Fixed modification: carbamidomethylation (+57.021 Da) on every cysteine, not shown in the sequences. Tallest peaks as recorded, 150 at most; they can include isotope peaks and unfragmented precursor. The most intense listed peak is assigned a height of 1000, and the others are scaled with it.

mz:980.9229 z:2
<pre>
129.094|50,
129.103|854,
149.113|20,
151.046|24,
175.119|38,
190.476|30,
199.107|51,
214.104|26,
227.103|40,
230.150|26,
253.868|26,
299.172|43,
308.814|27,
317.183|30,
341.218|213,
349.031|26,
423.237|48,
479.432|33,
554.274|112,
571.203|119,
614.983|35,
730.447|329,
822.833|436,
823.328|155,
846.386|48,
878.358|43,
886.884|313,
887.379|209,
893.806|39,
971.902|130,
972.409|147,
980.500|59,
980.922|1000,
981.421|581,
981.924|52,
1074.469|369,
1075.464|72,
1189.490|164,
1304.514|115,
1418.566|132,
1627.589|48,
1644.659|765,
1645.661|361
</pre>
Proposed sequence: STKPENDDGGNYEMFTR
Confidence: almost certain, 99%
Lower-ranked matches: none
Mods: none
Formula: C81H121N23O32S
Theoretical neutral mass: 1959.8269 Da
Intensity explained: 75%
Cleavages seen: 10 of 16
Taxon: Homo sapiens
Order not fixed by the main ion series: S1-T2, P4-E5, G9-N11, Y12-E13, F15-T16
Interpreted peaks:
175.119,y1
423.237,y3
554.274,y4
846.386,y6
1074.469,y9
1189.490,y10
1304.514,y11
1418.566,y12
1644.659,y14
822.833,y14++
886.884,y15++
317.183,b3
878.358,y15-NH3++
299.172,b3-H2O
971.902,precursor-H2O++
980.922,precursor++
199.107,PE-CO internal
227.103,PE internal
230.150,TK internal
571.203,PENDD internal
823.328,y14++ iso1
887.379,y15++ iso1
972.409,precursor-H2O++ iso1
981.421,precursor++ iso1
981.924,precursor++ iso2
1075.464,y9 iso1
1645.661,y14 iso1

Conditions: Biological source: Homo sapiens. MS2 fragmentation method: HCD.